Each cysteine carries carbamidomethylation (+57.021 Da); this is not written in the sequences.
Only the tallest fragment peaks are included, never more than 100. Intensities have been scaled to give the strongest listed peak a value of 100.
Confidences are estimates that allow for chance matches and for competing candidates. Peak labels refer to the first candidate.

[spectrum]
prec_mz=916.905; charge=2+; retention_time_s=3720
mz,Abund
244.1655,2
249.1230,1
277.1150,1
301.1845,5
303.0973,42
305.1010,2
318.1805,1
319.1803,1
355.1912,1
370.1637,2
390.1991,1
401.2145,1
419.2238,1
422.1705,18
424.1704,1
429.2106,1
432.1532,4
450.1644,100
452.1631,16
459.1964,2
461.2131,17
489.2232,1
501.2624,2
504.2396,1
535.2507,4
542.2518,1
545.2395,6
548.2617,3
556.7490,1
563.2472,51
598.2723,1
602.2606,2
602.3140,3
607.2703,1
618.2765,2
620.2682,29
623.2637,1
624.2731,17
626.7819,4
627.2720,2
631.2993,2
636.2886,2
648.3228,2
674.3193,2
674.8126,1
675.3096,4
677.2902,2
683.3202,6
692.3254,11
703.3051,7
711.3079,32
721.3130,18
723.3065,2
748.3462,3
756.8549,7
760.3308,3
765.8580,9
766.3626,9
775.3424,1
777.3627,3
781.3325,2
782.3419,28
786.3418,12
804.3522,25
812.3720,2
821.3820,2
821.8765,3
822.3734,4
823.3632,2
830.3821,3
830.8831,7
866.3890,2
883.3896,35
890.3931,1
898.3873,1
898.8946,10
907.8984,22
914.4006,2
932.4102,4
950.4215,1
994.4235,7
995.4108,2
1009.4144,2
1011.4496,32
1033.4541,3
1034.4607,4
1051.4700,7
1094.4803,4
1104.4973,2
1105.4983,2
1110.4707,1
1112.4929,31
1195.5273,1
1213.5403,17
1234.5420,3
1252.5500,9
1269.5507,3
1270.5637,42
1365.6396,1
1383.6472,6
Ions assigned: 244.17 = y2, 301.18 = y3, 461.21 = y4, 624.27 = y5, 711.31 = y6, 782.34 = y7, 883.39 = y8, 1011.45 = y9, 1112.49 = y10, 556.75 = y10++, 1213.54 = y11, 607.27 = y11++, 1270.56 = y12, 1383.65 = y13, 692.33 = y13++, 765.86 = y14++, 830.38 = y15++, 303.10 = b2, 450.16 = b3, 563.25 = b4, 620.27 = b5, 721.31 = b6, 822.37 = b7, 950.42 = b8, 1051.47 = b9, 994.42 = y9-NH3, 1094.48 = y10-H2O, 1195.53 = y11-H2O, 598.27 = y11-H2O++, 1252.55 = y12-H2O, 626.78 = y12-H2O++, 627.27 = y12-NH3++, 1365.64 = y13-H2O, 683.32 = y13-H2O++, 756.85 = y14-H2O++, 821.38 = y15-H2O++, 821.88 = y15-NH3++, 432.15 = b3-H2O, 545.24 = b4-H2O, 602.26 = b5-H2O, 703.31 = b6-H2O, 804.35 = b7-H2O, 932.41 = b8-H2O, 1033.45 = b9-H2O, 1104.50 = b10-H2O, 422.17 = a3, 535.25 = a4, 907.90 = prec-H2O++, 249.12 = EF-CO internal, 277.12 = EF internal, 318.18 = FLG internal, 390.20 = EFL internal, 419.22 = FLGT internal, 766.36 = y14++ M+1, 1105.50 = b10-H2O M+1
What it could be:
1. [Acetyl]-MEFLGTTQTASYCGPK [0.99]
Mods: acetylation on the N-terminus; Formula: C79H121N19O27S2; Share of listed intensity explained: 85%; Order not shown by the fragments: P15-K16

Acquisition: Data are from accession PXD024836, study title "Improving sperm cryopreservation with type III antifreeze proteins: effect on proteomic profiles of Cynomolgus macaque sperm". Peptides were produced with trypsin as the protease. Measured on timsTOF Pro.